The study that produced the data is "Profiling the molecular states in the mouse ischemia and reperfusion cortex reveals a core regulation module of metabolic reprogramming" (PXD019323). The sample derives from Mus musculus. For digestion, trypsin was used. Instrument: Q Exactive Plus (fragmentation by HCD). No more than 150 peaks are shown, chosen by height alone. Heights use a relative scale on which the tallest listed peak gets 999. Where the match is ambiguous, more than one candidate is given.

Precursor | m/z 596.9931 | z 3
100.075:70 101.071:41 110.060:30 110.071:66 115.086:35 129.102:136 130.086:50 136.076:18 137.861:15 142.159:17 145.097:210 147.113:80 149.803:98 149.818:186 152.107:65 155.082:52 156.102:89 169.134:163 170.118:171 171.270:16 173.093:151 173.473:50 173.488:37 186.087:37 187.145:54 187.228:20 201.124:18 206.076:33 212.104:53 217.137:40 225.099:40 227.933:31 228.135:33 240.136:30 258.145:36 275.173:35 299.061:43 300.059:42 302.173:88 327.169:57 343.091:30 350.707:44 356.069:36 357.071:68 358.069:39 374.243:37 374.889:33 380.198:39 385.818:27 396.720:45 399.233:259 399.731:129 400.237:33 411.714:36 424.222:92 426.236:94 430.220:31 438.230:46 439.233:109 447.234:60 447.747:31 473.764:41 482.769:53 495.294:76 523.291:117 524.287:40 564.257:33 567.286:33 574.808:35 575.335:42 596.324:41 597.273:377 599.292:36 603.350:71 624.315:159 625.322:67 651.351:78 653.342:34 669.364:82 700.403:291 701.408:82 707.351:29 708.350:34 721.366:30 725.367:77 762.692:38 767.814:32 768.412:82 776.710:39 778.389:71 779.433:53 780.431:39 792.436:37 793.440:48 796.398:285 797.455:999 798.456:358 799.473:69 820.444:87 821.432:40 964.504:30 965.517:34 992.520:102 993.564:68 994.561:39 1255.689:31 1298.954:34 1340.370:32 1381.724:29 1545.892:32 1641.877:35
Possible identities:
1) ATGQSHK[hydroxyisobutyryl]PVPPTQVQK	90%
Modified residues: hydroxyisobutyrylation on K7
Elemental formula: C78H129N23O25
Precursor mass error: +2.5 ppm
Cleavages seen: 9 of 15
From protein: Calcium-dependent secretion activator 1 (Cadps, Q80TJ1)
Residues: 620-635
Species: Mus musculus
Stretches of unproven order: A1-T2, G3-K7, T12-Q13
Peak identities: 147.113 (y1), 275.173 (y2), 374.243 (y3), 603.350 (y5), 302.173 (y5^2), 700.403 (y6), 350.707 (y6^2), 797.455 (y7), 399.233 (y7^2), 993.564 (y9), 173.093 (b2), 796.398 (b7), 447.234 (b8^2), 992.520 (b9), 129.102 (y1-H2O), 130.086 (y1-NH3), 258.145 (y2-NH3), 155.082 (b2-H2O), 212.104 (b3-H2O), 564.257 (b6-H2O), 778.389 (b7-H2O), 438.230 (b8-H2O^2), 145.097 (a2), 186.087 (internal-GQ), 225.099 (internal-SH), 228.135 (internal-QV), 327.169 (internal-PTQ), 424.222 (internal-PPTQ), 426.236 (internal-PTQV), 439.233 (internal-SHK[hydroxyisobutyryl]), 523.291 (internal-PPTQV), 651.351 (internal-PPTQVQ), 101.071 (Q immonium), 110.071 (H immonium), 399.731 (y7^2 M+1), 701.408 (y6 M+1), 798.456 (y7 M+1), 994.561 (y9 M+1)